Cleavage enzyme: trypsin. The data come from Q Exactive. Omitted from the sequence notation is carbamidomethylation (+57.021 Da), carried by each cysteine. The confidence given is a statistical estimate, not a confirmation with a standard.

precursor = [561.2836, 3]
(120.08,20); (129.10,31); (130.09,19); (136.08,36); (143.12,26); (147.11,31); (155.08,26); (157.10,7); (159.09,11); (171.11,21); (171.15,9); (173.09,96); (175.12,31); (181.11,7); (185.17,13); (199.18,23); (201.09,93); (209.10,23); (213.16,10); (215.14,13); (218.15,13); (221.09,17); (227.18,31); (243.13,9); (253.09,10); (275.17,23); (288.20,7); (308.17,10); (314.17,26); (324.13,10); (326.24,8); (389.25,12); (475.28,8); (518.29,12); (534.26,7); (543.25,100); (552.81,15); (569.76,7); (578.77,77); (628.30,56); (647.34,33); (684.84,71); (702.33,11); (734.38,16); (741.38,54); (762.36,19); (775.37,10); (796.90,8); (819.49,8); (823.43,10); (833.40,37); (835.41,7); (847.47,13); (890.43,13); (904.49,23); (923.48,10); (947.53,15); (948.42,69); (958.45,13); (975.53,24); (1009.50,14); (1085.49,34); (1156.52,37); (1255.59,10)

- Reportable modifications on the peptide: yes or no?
  Modifications to report: none.

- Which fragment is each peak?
  543.25 is y9²⁺ | 173.09 is a2 | 201.09 is b2 | 578.77 is y10²⁺ | 684.84 is y12²⁺ | 948.42 is y8 | 628.30 is y11²⁺ | 741.38 is y13²⁺ | 1156.52 is y10 | 833.40 is y7 | 1085.49 is y9 | 227.18 is IL internal | 175.12 is y1 | 314.17 is b3 | 143.12 is VA-CO internal | 199.18 is IL-CO internal | 209.10 is AH internal | 171.11 is VA internal | 762.36 is y6 | 215.14 is TI internal | 185.17 is LV-CO internal | 518.29 is y4 | 389.25 is y3 | 308.17 is VAH internal | 324.13 is AHD internal | 1255.59 is y11 | 213.16 is LV internal | 253.09 is HD internal | 243.13 is EI internal | 326.24 is ILV internal | 796.90 is y14-H2O²⁺ | 288.20 is y2 | 181.11 is AH-CO internal | 569.76 is y10-H2O²⁺

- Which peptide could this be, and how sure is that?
    AEILVAHDADEETIR: 0.99
Likely interfering peptide: RDYVLSLGAK, 2+, precursor 561.32. Ions: 147.11 is y1 | 218.15 is y2 | 275.17 is y3 | 475.28 is y5 | 734.38 is b6 | 847.47 is b7 | 904.49 is b8 | 975.53 is b9